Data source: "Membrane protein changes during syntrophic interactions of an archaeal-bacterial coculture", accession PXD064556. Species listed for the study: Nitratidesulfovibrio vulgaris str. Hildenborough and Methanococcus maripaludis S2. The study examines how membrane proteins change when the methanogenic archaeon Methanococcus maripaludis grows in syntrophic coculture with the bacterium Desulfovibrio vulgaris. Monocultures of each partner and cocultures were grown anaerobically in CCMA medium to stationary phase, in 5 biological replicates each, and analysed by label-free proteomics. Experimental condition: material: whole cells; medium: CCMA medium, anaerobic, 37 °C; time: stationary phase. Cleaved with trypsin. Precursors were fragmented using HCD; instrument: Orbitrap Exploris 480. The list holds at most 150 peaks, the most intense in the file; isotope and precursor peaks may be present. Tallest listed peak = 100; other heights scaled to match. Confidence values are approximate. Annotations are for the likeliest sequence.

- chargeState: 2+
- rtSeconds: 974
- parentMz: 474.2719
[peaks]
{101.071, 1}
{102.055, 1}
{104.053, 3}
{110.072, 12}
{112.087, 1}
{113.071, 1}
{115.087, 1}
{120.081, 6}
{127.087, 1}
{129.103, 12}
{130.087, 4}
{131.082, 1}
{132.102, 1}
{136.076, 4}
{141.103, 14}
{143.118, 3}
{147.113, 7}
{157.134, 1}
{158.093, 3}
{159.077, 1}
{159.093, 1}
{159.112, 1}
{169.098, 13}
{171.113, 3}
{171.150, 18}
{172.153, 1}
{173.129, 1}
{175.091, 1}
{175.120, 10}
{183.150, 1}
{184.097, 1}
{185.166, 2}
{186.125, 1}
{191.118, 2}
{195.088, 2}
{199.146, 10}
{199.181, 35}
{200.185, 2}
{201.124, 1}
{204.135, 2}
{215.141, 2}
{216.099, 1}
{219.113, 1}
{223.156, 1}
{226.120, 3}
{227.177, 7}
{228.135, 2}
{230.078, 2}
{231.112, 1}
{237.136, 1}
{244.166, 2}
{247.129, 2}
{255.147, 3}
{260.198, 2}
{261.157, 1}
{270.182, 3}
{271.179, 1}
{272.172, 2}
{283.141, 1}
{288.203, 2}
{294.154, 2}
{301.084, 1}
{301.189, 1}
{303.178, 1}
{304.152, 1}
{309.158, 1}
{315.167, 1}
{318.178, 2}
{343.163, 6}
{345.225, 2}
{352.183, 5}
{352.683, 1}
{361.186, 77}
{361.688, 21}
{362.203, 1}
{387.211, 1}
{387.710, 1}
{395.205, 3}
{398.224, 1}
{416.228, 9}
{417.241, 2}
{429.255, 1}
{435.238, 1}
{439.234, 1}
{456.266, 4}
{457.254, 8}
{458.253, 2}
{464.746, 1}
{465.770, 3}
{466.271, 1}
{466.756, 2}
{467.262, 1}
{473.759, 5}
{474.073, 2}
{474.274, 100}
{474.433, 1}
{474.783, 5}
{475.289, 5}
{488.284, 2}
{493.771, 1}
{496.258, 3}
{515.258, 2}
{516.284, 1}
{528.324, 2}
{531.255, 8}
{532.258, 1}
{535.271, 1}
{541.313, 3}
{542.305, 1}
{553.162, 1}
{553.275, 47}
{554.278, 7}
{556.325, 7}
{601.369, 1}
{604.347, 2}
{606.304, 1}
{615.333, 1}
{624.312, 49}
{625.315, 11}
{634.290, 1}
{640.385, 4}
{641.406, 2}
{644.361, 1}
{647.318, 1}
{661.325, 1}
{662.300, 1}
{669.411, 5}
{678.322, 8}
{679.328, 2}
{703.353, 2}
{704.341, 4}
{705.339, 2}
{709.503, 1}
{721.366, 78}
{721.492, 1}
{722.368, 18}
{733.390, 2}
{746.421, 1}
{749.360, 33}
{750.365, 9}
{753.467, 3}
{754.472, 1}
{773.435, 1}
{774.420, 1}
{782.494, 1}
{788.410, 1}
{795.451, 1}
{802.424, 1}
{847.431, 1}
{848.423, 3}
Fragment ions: imm. R-NH3 at 112.087; GT-CO internal at 131.082; imm. Y at 136.076; PA-CO internal at 141.103; y1-NH3 at 158.093; GT internal at 159.077; PA internal at 169.098; y1 at 175.120; a2 at 199.181; a2 13C at 200.185; GTG internal at 216.099; PAG internal at 226.120; b2 at 227.177; y7-H2O++ at 352.183; y7-H2O++ 13C at 352.683; y7++ at 361.186; y7++ 13C at 361.688; y3 at 395.205; parent++ at 474.274; y4 at 496.258; y5 at 553.275; y5 13C at 554.278; y6-H2O at 606.304; y6 at 624.312; y6 13C at 625.315; y7-H2O at 703.353; y7-NH3 at 704.341; y7-NH3 13C at 705.339; y7 at 721.366; y7 13C at 722.368
Top candidate: LIPAGTGYR (near certain)
Modifications: none | Formula: C43H70N12O12 | Monoisotopic mass: 946.5236 Da | Explained intensity: 61% | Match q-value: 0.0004 | Source protein: DNA-directed RNA polymerase subunit beta' (rpoC, Q727C6) | Protein positions: 1344-1352 | Precursor neutral mass: 946.529 Da
Apparently also in the isolation window: QFIVHGHIAVNGK [z=3] - y1 at 147.113; y2 at 204.135; y3 at 318.178; y5 at 488.284; y6 at 601.369; y8 at 795.451